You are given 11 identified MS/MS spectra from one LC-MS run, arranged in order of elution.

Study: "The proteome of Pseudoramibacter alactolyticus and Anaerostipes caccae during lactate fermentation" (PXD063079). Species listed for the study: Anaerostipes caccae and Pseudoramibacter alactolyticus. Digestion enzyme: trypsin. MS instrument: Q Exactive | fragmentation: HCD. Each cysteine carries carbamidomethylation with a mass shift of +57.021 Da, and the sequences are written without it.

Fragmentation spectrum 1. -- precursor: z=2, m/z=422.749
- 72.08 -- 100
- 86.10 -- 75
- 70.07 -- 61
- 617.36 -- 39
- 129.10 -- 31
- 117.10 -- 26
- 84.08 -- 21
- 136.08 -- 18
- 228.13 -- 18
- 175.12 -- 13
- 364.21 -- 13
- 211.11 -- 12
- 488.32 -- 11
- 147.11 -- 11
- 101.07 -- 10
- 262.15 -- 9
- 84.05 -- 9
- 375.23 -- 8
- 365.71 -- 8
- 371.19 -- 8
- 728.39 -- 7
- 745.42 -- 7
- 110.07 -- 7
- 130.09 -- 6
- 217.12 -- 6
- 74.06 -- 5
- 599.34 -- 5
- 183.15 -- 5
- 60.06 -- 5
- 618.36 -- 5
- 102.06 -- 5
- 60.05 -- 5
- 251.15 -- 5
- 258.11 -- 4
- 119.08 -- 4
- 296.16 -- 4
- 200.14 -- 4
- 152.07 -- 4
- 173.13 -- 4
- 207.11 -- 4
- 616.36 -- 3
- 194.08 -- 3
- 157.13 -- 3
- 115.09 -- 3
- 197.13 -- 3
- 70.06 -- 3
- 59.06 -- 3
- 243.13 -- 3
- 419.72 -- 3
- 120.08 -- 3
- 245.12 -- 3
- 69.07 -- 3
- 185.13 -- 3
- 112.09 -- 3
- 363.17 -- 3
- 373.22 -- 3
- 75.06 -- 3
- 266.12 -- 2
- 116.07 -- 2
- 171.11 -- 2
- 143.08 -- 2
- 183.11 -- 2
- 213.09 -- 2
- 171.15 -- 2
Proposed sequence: VQEIISR
Match confidence: 0.99
Annotation:
72.08 V immonium
86.10 L/I immonium
617.36 y5
228.13 b2
175.12 y1
364.21 y6-H2O²⁺
211.11 b2-NH3
488.32 y4
101.07 Q immonium
262.15 y2
84.05 E-H2O immonium
375.23 y3
371.19 int(QEI)
728.39 y6-NH3
745.42 y6
599.34 y5-H2O
102.06 E immonium
60.05 S immonium
258.11 int(QE)
200.14 a2
243.13 int(EI)
245.12 y2-NH3
112.09 R-NH3 immonium
373.22 y6²⁺

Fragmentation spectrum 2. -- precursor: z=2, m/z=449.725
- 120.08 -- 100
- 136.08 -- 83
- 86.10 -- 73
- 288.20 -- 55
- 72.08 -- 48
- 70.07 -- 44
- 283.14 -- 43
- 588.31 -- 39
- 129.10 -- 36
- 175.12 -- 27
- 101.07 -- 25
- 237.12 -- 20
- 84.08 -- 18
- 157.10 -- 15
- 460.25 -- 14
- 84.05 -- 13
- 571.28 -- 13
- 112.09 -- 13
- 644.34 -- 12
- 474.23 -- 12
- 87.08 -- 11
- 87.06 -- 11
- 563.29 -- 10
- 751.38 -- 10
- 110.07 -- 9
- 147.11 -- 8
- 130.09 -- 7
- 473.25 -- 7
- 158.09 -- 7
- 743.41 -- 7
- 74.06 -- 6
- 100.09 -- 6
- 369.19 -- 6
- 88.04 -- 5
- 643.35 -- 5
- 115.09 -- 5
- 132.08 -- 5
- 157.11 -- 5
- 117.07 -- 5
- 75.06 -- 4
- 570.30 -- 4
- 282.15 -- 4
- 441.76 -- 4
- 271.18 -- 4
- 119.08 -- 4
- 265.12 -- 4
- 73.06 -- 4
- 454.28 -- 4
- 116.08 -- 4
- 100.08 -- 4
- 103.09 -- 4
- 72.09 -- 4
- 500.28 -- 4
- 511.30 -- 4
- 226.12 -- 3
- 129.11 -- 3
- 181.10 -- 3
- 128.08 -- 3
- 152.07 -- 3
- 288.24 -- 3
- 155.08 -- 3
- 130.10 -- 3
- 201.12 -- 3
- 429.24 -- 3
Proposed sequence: FYQGDLR
Match confidence: 0.99
Annotation:
120.08 F immonium
136.08 Y immonium
86.10 L/I immonium
288.20 y2
283.14 a2
588.31 y5
175.12 y1
101.07 Q immonium
460.25 y4
84.05 Q-NH3 immonium
571.28 y5-NH3
112.09 R-NH3 immonium
751.38 y6
158.09 y1-NH3
88.04 D immonium
157.11 y1-H2O
570.30 y5-H2O
271.18 y2-NH3
129.11 R immonium

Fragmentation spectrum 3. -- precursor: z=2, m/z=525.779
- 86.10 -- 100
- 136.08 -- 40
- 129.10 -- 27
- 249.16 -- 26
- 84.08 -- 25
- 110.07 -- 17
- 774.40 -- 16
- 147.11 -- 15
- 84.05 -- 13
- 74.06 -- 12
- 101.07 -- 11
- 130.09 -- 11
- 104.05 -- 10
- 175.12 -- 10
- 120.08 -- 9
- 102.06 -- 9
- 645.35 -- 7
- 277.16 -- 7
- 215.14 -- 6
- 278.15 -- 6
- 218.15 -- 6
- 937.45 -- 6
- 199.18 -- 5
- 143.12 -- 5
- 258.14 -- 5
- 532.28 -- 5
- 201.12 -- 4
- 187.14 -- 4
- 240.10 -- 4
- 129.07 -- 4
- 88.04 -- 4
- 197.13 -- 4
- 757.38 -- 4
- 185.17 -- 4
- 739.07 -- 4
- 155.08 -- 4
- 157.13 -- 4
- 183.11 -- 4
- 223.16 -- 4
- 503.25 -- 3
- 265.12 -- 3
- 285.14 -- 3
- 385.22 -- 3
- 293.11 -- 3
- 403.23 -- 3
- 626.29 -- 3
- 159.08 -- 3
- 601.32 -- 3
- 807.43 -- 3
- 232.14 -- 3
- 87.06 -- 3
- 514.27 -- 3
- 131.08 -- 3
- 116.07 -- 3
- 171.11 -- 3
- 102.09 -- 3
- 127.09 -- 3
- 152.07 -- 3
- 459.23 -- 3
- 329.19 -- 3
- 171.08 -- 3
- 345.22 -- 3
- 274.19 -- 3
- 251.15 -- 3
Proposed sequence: LYELEQQK
Match confidence: 0.99
Annotation:
86.10 L/I immonium
136.08 Y immonium
129.10 y1-H2O
249.16 a2
84.08 K-NH3 immonium
774.40 y6
147.11 y1
84.05 E-H2O immonium
101.07 Q immonium
130.09 y1-NH3
102.06 E immonium
645.35 y5
277.16 b2
937.45 y7
258.14 y2-NH3
532.28 y4
757.38 y6-NH3
265.12 int(YE-CO)
385.22 y3-H2O
293.11 int(YE)
403.23 y3
514.27 y4-H2O

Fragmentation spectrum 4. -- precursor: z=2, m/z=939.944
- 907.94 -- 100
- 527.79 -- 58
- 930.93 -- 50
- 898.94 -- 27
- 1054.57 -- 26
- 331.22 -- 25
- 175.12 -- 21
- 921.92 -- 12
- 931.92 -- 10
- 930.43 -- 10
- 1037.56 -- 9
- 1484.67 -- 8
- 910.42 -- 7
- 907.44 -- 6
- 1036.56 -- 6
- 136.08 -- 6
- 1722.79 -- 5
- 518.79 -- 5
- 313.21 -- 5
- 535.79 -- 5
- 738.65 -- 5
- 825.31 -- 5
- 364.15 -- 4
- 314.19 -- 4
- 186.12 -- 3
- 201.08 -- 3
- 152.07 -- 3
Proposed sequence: EAYAM[Oxidation]GADHGTLISDRR
Match confidence: 0.90
Annotation:
907.94 precursor-CH4SO²⁺
527.79 y9²⁺
930.93 precursor-H2O²⁺
1054.57 y9
331.22 y2
175.12 y1
1037.56 y9-NH3
1484.67 b15-CH4SO
1036.56 y9-H2O
136.08 Y immonium
518.79 y9-H2O²⁺
313.21 y2-H2O
825.31 b8
364.15 b3
314.19 y2-NH3
201.08 b2

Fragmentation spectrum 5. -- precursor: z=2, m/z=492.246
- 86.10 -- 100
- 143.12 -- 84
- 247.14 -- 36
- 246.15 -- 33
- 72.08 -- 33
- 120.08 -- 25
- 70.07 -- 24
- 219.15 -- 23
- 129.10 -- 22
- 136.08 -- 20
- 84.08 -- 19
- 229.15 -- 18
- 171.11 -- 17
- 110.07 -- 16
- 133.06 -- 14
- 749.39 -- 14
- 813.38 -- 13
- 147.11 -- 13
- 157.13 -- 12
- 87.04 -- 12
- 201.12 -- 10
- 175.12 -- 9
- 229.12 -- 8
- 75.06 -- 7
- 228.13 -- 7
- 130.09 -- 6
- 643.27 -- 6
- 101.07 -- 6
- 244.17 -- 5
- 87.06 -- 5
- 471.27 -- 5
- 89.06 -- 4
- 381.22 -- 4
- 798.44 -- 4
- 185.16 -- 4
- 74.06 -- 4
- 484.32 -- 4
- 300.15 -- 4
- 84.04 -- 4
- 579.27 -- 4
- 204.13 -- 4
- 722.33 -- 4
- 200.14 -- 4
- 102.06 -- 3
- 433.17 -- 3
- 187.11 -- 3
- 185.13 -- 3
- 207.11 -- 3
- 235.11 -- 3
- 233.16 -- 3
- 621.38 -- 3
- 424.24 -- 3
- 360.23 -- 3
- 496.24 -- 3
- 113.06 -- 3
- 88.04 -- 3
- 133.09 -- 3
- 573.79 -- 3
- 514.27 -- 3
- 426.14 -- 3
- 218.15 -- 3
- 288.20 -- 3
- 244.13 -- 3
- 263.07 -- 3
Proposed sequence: GIGLM[Oxidation]DYAK
Match confidence: 0.99
Annotation:
86.10 L/I immonium
143.12 a2
129.10 y1-H2O
136.08 Y immonium
84.08 K-NH3 immonium
171.11 b2
749.39 y7-CH4SO
813.38 y7
147.11 y1
201.12 y2-NH3
228.13 b3
130.09 y1-NH3
643.27 y5
381.22 y3
200.14 a3
433.17 int(GLM[Oxidation]D)
496.24 y4
88.04 D immonium
426.14 int(M[Oxidation]DY)
218.15 y2

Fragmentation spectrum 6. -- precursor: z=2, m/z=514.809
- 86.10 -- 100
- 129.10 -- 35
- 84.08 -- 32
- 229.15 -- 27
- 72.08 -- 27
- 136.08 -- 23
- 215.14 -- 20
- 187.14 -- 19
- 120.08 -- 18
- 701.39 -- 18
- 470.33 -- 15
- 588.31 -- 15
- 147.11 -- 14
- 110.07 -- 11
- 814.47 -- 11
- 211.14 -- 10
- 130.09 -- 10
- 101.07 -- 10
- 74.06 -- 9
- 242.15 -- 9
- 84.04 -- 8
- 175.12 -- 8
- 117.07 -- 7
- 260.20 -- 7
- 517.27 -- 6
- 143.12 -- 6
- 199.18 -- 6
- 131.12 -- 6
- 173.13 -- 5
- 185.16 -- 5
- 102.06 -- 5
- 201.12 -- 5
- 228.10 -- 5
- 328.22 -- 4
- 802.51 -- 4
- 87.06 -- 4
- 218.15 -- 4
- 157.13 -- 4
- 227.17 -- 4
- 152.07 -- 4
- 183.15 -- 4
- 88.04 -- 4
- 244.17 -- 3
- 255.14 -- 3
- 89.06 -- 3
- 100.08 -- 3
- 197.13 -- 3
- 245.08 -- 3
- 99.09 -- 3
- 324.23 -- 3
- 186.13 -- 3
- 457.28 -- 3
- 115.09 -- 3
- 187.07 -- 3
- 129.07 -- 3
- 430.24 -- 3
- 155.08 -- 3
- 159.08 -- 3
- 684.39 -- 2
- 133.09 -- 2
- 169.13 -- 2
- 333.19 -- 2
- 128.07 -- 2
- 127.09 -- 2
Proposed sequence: TLILASASPR
Match confidence: 0.99
Annotation:
86.10 L/I immonium
215.14 b2
187.14 a2
701.39 y7
588.31 y6
814.47 y8
74.06 a1
175.12 y1
517.27 y5
328.22 b3
255.14 y2-NH3
197.13 b2-H2O
430.24 y4

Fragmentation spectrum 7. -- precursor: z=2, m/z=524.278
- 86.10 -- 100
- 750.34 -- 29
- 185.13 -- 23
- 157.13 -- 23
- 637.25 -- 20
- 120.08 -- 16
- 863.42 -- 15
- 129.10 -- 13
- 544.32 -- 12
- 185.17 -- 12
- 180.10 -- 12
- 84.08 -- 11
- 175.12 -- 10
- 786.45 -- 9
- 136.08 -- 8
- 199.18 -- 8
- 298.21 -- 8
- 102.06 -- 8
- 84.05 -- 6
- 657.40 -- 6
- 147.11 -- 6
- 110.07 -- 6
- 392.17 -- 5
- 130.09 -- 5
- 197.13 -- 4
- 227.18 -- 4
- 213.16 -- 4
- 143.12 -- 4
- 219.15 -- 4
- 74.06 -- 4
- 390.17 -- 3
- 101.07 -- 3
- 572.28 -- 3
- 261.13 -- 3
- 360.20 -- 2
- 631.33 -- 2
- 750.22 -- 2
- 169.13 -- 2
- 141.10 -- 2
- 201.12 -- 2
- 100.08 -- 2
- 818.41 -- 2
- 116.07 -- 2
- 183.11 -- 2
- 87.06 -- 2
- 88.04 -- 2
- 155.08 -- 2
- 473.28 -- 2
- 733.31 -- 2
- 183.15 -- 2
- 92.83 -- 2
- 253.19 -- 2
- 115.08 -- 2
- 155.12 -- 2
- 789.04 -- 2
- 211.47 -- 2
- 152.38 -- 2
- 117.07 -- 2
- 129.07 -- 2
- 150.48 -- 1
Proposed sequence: ALILNMGCR
Match confidence: 0.99
Annotation:
86.10 L/I immonium
750.34 y6
185.13 b2
157.13 a2
637.25 y5
863.42 y7
175.12 y1
199.18 int(LI-CO)
298.21 b3
392.17 y3
227.18 int(LI)
87.06 N immonium
733.31 y6-NH3
Further peaks fit a co-eluting peptide: LM[Oxidation]EIALANR, 2+, precursor 523.79. Ions: b2 261.13, y3 360.20, b3 390.17, y4 473.28, y5 544.32, y7 786.45

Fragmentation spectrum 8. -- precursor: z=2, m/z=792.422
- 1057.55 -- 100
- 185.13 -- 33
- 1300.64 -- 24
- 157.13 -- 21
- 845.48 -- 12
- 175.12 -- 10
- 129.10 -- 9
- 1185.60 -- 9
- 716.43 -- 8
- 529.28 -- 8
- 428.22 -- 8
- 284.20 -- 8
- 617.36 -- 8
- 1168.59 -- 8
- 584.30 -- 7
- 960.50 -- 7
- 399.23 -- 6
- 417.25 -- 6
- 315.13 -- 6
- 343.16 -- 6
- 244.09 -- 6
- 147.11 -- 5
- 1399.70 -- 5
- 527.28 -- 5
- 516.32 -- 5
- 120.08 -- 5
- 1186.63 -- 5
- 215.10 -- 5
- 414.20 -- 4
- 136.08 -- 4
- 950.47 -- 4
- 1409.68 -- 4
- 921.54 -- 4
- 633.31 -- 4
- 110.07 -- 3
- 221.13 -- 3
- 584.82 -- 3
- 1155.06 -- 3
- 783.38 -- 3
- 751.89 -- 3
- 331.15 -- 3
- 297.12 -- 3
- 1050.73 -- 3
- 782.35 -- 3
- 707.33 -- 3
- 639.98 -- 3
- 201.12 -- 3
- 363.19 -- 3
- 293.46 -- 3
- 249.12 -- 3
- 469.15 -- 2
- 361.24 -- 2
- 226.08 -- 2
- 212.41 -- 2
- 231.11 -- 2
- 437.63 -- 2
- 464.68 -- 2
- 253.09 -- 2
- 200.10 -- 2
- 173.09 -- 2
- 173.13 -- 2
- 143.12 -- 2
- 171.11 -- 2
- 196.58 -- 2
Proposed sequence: ALVDQPDEVTVIER
Match confidence: 0.99
Annotation:
1057.55 y9
185.13 b2
1300.64 y11
157.13 a2
845.48 y7
175.12 y1
1185.60 y10
716.43 y6
529.28 y9²⁺
284.20 b3
617.36 y5
1168.59 y10-NH3
584.30 y10-H2O²⁺
960.50 y8
399.23 b4
417.25 y3
343.16 int(VDQ)
244.09 int(DQ)
1399.70 y12
527.28 b5
516.32 y4
215.10 int(VD)
201.12 int(VT)
173.13 int(VT-CO)

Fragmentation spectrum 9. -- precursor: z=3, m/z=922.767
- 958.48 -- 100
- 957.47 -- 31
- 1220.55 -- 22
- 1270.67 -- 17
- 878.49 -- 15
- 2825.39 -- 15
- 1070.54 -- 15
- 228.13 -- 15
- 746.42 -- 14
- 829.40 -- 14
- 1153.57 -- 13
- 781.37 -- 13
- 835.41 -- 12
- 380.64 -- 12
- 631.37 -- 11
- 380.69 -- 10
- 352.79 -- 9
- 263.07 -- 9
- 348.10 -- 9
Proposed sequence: KITEADGQNITVEM[Oxidation]DM[Oxidation]PDDIEITR
Match confidence: 0.90
Annotation:
958.48 y8
957.47 b9
1220.55 y10
1270.67 b12
1070.54 b10
228.13 int(NI)
746.42 y6
1153.57 b11-H2O
631.37 y5
263.07 int(M[Oxidation]D)

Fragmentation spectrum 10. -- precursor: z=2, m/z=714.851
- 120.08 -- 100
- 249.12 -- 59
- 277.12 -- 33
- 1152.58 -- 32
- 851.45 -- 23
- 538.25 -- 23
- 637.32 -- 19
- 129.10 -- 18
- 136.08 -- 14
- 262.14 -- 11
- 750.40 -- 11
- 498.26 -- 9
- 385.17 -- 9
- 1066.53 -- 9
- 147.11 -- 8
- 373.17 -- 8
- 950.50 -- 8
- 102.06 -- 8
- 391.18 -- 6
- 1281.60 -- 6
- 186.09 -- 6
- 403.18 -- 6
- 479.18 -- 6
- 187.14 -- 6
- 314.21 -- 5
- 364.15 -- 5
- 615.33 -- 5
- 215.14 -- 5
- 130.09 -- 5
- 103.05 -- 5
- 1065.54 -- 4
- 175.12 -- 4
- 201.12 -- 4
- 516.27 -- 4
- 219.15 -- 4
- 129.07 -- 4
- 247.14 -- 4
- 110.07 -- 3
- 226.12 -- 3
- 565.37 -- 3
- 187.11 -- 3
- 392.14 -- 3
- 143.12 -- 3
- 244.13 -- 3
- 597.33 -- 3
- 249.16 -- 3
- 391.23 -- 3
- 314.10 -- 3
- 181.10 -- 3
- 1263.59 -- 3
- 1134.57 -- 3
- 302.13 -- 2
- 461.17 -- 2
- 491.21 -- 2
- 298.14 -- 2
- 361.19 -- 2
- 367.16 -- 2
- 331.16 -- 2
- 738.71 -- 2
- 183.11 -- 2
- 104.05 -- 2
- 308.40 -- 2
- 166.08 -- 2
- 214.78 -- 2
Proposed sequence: FESDVTIVFEDK
Match confidence: 0.99
Annotation:
120.08 F immonium
249.12 a2
277.12 b2
1152.58 y10
851.45 y7
538.25 y4
637.32 y5
129.10 y1-H2O
262.14 y2
750.40 y6
147.11 y1
373.17 y3-H2O
102.06 E immonium
391.18 y3
403.18 int(SDVT)
479.18 b4
187.14 int(TI-CO)
314.21 int(VTI)
364.15 b3
215.14 int(TI)
130.09 y1-NH3
1065.54 y9
201.12 int(VT)
219.15 int(VF-CO)
247.14 int(VF)
392.14 int(FED)
244.13 y2-H2O
1134.57 y10-H2O
302.13 int(SDV)
461.17 b4-H2O
491.21 int(VFED)
183.11 int(VT-H2O)

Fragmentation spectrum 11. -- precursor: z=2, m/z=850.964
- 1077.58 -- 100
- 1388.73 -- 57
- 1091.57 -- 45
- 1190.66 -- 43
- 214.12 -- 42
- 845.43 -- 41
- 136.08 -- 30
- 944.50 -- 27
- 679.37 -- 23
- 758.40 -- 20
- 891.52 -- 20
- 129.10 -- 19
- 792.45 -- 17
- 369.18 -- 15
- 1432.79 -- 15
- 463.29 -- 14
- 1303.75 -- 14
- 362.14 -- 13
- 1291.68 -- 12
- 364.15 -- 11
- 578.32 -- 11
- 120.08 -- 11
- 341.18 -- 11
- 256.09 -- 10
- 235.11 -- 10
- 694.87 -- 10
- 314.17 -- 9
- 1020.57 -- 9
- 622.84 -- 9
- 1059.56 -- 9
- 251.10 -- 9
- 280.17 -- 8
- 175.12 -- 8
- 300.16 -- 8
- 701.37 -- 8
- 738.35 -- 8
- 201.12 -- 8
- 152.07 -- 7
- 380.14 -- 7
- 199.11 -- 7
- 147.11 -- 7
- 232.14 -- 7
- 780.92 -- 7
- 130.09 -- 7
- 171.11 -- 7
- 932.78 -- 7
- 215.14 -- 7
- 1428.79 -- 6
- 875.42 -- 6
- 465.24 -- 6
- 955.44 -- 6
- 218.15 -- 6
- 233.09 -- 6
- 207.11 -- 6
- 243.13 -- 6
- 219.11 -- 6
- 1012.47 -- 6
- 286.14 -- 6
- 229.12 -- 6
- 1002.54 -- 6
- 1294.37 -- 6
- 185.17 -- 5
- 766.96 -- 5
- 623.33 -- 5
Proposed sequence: VNVPTVFVSGGPMLAGR
Match confidence: 0.99
Annotation:
1388.73 y14
1091.57 y11
1190.66 y12
214.12 b2
845.43 y9
944.50 y10
758.40 y8
1291.68 y13
120.08 F immonium
694.87 y14²⁺
175.12 y1
701.37 y7
232.14 y2